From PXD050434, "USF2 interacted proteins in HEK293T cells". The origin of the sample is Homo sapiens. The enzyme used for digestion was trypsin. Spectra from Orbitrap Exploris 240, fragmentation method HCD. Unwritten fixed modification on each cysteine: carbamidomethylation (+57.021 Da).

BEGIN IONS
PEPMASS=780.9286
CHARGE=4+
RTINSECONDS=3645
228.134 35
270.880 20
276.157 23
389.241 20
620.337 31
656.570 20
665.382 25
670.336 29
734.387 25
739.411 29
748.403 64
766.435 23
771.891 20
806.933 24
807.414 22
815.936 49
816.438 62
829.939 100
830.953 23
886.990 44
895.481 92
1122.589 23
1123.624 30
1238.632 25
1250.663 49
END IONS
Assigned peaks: 228.134 -> int. IN | 276.157 -> y2 | 389.241 -> y3 | 665.382 -> y5 | 739.411 -> b13-H2O^2+ | 748.403 -> b13^2+ | 766.435 -> y6 | 829.939 -> b14^2+ | 895.481 -> y7 | 1122.589 -> y9 | 1123.624 -> b9 | 1250.663 -> y11
Possible sequences:
- FGKFIRINFDVTGYIVGANIETYLLEK: 90%
Modified residues: none | Formula: C148H226N34O40 | Calculated monoisotopic mass: 3119.6696 Da | Share of listed intensity explained: 57% | Bond coverage: 10 of 26 | Neutral mass: 3119.685 Da | Residues whose order the peaks leave open: F1-F9, D10-G13, I15-V16, G17-A18, N19-I20, Y23-L24, E26-K27